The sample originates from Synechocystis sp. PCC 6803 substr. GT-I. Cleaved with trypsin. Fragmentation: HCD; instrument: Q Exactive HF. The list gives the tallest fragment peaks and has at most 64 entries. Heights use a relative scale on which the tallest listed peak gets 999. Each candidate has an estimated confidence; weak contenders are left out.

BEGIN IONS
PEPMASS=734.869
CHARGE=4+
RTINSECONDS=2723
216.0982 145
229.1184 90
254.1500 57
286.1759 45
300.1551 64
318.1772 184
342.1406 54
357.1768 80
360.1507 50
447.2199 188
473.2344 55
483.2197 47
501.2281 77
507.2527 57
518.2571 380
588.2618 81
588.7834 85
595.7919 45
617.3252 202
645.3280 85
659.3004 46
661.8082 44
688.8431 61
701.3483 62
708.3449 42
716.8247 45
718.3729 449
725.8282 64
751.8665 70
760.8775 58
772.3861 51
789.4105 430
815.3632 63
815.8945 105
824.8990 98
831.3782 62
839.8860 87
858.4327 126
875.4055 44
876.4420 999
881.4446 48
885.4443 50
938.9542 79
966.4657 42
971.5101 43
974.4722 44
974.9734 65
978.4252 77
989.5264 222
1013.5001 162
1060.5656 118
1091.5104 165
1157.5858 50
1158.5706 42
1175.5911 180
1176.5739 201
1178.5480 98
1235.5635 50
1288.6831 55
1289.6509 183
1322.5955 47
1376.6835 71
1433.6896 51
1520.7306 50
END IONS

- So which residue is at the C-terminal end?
  Residue: lysine (K).

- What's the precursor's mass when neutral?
  Subtract 1.00728 from the m/z and multiply the result by 4: 2935.447 Da.

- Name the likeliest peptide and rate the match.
  VVSQADARGEYLSGSQLDALSATVAEGNK
Confidence in the match: 0.99
Also possible: none

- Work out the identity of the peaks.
    216.0982 int(SQ)
  229.1184 int(LD)
  286.1759 b3
  300.1551 int(LDA)
  318.1772 y3
  357.1768 int(QLD)
  360.1507 int(SGSQ)
  447.2199 y4
  501.2281 y5-NH3
  507.2527 b10^2
  518.2571 y5
  588.7834 b11^2
  617.3252 y6
  645.3280 b12^2
  688.8431 b13^2
  701.3483 y7-NH3
  708.3449 b14-H2O^2
  718.3729 y7
  751.8665 b15-H2O^2
  760.8775 b15^2
  772.3861 y8-NH3
  789.4105 y8
  815.8945 b16-H2O^2
  824.8990 b16^2
  858.4327 y9-H2O
  876.4420 y9
  881.4446 b17^2
  938.9542 b18^2
  971.5101 y10-H2O
  974.4722 b19^2
  974.9734 b19^2+i
  989.5264 y10
  1013.5001 b10
  1060.5656 y11
  1157.5858 y12-H2O
  1175.5911 y12
  1176.5739 b11
  1288.6831 y13
  1289.6509 b12
  1376.6835 b13
  1433.6896 b14
  1520.7306 b15

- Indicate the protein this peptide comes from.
  C-phycocyanin beta subunit (cpcB, Q54714), residues 8 to 36.

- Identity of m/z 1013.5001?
  At m/z 1013.5001: b10, corresponding to the first 10 residues (VVSQADARGE), charge 1+.